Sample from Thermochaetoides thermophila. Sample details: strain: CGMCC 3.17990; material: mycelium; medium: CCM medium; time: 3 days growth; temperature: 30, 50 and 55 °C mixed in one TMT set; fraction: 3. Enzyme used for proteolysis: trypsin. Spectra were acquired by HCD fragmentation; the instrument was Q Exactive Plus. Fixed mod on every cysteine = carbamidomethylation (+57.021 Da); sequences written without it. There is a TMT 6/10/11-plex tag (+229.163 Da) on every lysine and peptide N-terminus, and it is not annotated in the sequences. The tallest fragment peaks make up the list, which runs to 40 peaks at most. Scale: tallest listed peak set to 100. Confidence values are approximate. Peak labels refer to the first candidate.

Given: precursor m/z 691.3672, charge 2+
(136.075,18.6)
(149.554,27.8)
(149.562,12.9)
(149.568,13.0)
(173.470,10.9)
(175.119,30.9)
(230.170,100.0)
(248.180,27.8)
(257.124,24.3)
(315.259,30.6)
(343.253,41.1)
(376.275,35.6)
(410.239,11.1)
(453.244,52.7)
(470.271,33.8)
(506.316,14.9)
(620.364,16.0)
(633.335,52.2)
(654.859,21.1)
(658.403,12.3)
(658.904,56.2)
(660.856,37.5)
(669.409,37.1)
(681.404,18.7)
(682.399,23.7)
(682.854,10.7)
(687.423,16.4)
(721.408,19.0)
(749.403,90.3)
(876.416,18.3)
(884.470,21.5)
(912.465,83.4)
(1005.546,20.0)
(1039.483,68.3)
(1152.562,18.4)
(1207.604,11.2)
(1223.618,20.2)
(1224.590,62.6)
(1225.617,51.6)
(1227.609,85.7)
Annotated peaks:
175.119 y1
470.271 y4
633.335 y5
876.416 y7
1039.483 y8
343.253 b1
506.316 b2
620.364 b3
749.403 b4
912.465 b5
453.244 y4-NH3
315.259 a1
721.408 a4
884.470 a5
682.854 precursor-NH3++
136.075 imm(Y)
230.170 whole tag
Possible peptides:
1. IYNEYPPTR, 99%
Calculated mass: 1380.7241 Da
Precursor error: -3.0 ppm
Intensity explained: 52%
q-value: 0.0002
Source protein: Proteasome subunit alpha type (CTHT_0013890, G0S1K1)
Location: 100-108
Species: Chaetomium thermophilum
Residues whose order the peaks leave open: P6-T8